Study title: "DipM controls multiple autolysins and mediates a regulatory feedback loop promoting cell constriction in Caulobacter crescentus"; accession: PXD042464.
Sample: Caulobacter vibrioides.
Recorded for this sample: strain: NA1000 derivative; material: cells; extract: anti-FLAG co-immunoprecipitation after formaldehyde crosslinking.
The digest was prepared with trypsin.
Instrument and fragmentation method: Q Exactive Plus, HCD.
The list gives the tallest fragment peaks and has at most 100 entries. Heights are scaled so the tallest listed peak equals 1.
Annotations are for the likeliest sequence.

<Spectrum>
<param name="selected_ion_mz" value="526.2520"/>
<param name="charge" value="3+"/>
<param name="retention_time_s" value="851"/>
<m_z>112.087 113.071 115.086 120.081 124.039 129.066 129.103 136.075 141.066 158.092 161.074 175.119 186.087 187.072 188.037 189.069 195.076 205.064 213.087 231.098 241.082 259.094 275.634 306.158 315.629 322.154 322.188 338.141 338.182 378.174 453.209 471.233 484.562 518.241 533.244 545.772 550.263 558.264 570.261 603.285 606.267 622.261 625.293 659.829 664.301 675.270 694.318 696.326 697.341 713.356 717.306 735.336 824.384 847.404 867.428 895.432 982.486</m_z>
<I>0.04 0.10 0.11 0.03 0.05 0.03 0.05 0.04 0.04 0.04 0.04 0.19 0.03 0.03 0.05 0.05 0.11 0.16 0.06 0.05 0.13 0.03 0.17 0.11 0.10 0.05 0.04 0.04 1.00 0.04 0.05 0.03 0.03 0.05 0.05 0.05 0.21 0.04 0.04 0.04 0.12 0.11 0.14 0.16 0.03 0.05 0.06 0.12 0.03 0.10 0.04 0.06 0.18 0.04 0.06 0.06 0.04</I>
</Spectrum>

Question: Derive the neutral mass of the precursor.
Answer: 1575.734 Da, calculated as (m/z − 1.00728) × 3.

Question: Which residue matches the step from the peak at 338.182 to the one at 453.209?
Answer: The distance between the peaks is 115.027, which fits the residue mass of aspartate (D), 115.027.

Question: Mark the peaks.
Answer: 175.119 y1 +R | 338.182 y2 +Y | 453.209 y3 +D | 550.263 y4 +P | 275.634 y4++ | 664.301 y5 +N | 735.336 y6 +A | 545.772 y9++ +RAQ | 603.285 y10++ +D | 659.829 y11++ +L | 259.094 b2 +EE | 322.154 b5++ +LDR | 158.092 y1-NH3 | 241.082 b2-H2O | 625.293 b5-H2O | 696.326 b6-H2O | 824.384 b7-H2O | 895.432 b8-H2O | 231.098 a2 | 186.087 AN internal | 213.087 PD internal | 471.233 DRAQ internal | 112.087 imm R-NH3 | 136.075 imm Y

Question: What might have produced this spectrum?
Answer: EELDRAQANPDYR [0.99]

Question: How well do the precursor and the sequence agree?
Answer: m/z calculated: 526.2499. Resulting error: +4.1 ppm.

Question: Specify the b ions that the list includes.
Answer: b2 and b5.

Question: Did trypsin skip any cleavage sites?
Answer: Missed cleavages: 1; C-terminal to R5.

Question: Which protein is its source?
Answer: Conserved hypothetical cytosolic protein (CCNA_03401, A0A0H3CET9), residues 62 to 74.